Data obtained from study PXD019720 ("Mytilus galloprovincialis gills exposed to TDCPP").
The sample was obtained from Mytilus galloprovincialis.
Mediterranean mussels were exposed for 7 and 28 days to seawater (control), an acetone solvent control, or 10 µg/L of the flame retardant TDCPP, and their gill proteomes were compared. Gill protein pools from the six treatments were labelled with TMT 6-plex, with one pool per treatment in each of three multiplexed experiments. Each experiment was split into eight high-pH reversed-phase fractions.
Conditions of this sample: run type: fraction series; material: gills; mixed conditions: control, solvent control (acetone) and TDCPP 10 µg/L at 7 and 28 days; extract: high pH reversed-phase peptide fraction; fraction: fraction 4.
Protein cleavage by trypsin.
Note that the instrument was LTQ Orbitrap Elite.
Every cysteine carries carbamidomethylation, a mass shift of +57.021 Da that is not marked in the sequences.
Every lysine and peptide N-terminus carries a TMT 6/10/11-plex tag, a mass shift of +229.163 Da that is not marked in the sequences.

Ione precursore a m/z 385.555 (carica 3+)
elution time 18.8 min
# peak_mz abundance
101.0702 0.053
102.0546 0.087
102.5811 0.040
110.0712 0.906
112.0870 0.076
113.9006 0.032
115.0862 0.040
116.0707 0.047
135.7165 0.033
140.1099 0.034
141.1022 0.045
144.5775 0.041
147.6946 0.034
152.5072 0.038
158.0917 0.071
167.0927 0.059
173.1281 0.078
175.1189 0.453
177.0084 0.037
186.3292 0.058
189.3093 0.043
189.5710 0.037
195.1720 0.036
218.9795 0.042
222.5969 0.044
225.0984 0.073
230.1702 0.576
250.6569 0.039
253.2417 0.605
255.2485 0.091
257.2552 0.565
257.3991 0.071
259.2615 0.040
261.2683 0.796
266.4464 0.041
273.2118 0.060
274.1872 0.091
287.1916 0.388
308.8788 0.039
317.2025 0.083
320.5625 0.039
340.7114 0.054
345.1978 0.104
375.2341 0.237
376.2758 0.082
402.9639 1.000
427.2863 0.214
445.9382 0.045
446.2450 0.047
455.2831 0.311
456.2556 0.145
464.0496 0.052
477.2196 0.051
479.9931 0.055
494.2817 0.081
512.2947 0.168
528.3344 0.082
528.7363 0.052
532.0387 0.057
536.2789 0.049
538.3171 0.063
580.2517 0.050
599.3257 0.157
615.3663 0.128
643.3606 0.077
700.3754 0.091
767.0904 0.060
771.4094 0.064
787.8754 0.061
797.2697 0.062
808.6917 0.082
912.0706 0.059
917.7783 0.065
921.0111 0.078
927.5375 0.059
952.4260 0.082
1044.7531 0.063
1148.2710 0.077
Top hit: GPATSHTVR
How sure: near certain
Elemental formula: C46[13C]4H84N15[15N]O15
Calculated monoisotopic mass: 1153.6407 Da
Matched intensity: 40%
Backbone bonds with an ion: 8 of 8
Organism: Mytilus galloprovincialis
Fragment ions: 110.0712 [immonium H], 112.0870 [immonium R-NH3], 158.0917 [y1-NH3], 175.1189 [y1], 230.1702 [whole tag], 274.1872 [y2], 287.1916 [b1], 375.2341 [y3], 427.2863 [a3], 455.2831 [b3], 494.2817 [y4-H2O], 512.2947 [y4], 538.3171 [b4-H2O], 599.3257 [y5], 615.3663 [a5], 643.3606 [b5], 700.3754 [y6], 771.4094 [y7]